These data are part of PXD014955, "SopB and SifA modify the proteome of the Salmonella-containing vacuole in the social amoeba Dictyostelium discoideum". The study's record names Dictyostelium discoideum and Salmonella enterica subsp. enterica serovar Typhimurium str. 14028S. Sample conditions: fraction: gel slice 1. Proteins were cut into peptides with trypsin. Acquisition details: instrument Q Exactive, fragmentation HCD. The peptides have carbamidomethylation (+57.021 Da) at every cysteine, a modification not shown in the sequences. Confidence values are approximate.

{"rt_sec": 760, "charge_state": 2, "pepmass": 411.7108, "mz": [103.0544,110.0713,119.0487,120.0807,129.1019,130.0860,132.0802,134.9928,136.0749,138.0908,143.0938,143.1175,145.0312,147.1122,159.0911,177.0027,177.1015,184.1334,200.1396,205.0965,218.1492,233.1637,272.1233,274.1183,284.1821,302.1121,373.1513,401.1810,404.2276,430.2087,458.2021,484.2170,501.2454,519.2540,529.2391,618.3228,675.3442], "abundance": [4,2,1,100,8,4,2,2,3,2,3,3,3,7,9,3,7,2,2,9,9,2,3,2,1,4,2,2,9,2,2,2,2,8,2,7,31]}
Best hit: FGVDWAK
Estimated confidence: high, 99%
Alternatives: none
Mods: none | Formula: C40H55N9O10 | Precursor error: -0.2 ppm | Intensity explained: 85% | Bond coverage: 6 of 6 | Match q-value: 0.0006 | Precursor neutral mass: 821.407 Da | Order not shown by the fragments: none
Matched peaks:
  120.0807 F immonium
  675.3442 y6
  404.2276 y3
  159.0911 W immonium
  205.0965 b2
  218.1492 y2
  129.1019 y1-H2O
  519.2540 y4
  177.1015 a2
  147.1122 y1
  618.3228 y5
  130.0860 y1-NH3
  302.1121 DW internal
  272.1233 GVD internal
  501.2454 y4-H2O
  274.1183 DW-CO internal
  458.2021 GVDW internal
  200.1396 y2-H2O
  401.1810 b4-H2O
  373.1513 DWA internal